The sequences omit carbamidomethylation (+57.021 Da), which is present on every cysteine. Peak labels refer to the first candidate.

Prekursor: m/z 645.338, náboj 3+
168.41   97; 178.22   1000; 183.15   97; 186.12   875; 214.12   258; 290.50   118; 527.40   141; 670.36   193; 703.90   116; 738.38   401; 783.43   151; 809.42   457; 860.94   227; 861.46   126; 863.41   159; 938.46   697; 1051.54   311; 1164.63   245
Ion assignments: y6+ at 738.38, y7+ at 809.42, y8+ at 938.46, y9+ at 1051.54, y10+ at 1164.63, y14++ at 860.94, b2+ at 214.12, a2+ at 186.12
Candidate sequences:
  NVADQK[+114.0429]LLEASTQFQK - 0.90
Formula: C83H136N24O29
Monoisotopic mass: 1932.9905 Da
Cleavages seen: 6 of 15
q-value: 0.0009
From protein: Solute carrier family 12 member 2 (SLC12A2, P55011)
Protein positions: 1002-1017
Peptide ends: one end was not made by the enzyme

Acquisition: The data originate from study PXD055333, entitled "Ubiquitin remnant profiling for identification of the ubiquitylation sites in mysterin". The sample material stems from Homo sapiens. Conditions of this sample: strain: HEK293T; material: cells; extract: K-ε-GG ubiquitin remnant peptide enrichment. The proteins underwent trypsin digestion. Peptides were fragmented with HCD and the spectra were recorded on Orbitrap Fusion Lumos.